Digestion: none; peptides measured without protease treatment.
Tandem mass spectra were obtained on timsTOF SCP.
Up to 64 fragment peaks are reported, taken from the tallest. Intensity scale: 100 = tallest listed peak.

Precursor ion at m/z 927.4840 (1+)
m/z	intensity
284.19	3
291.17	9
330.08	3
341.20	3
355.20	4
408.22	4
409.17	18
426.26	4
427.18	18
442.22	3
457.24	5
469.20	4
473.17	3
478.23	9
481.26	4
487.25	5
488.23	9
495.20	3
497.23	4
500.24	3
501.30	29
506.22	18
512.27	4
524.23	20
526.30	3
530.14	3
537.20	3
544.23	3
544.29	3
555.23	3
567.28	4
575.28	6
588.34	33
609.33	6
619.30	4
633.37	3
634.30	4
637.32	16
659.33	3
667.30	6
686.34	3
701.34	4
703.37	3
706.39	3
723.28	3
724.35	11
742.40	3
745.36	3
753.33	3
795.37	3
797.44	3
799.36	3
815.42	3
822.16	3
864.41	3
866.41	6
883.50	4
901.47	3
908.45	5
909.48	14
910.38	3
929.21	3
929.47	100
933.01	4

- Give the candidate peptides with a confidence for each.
  (-17.03)-QIDSPLSGK
Certainty: near certain

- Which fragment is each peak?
    291.17 y3
  355.20 internal PLSG
  409.17 b4-18
  427.18 b4
  501.30 y5
  506.22 b5-18
  524.23 b5
  588.34 y6
  609.33 a6
  637.32 b6
  686.34 y7-17
  703.37 y7
  724.35 b7
  909.48 parent-18